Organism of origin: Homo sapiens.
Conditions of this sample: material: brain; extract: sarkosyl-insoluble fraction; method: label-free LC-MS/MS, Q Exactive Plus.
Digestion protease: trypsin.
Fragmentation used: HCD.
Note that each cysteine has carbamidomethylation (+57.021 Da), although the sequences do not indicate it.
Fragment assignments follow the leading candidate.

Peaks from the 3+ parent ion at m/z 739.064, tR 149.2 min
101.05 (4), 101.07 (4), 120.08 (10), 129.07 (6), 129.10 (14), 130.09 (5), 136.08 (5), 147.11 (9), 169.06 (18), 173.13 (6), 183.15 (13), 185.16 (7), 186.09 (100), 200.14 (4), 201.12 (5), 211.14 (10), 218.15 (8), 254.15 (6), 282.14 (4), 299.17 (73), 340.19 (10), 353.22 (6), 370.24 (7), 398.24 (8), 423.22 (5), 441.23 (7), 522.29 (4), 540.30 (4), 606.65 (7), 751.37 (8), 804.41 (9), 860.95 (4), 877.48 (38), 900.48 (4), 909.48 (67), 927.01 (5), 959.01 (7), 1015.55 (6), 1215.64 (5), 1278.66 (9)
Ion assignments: 147.11 is y1 +K; 218.15 is y2 +A; 1278.66 is y11; 804.41 is y14++ +ETV; 860.95 is y15++ +L; 909.48 is y16++ +P; 959.01 is y17++ +V; 1015.55 is y18++ +L; 186.09 is b2 +GQ; 299.17 is b3 +L; 398.24 is b4 +V; 129.10 is y1-H2O; 130.09 is y1-NH3; 200.14 is y2-H2O; 201.12 is y2-NH3; 877.48 is y16-CH4SO++; 900.48 is y16-H2O++; 927.01 is y17-CH4SO++; 169.06 is b2-NH3; 282.14 is b3-NH3; 370.24 is a4; 183.15 is PL-CO internal; 211.14 is PL internal; 340.19 is PLE internal; 441.23 is PLET internal; 540.30 is PLETV internal; 101.07 is imm Q
Putative peptide: GQLVPLETVLDM(+15.99)LRDAMVAK, 0.70; GQLVPLETVLDMLRDAM(+15.99)VAK, 0.15
Taxon: Homo sapiens
Neutral mass: 2214.170 Da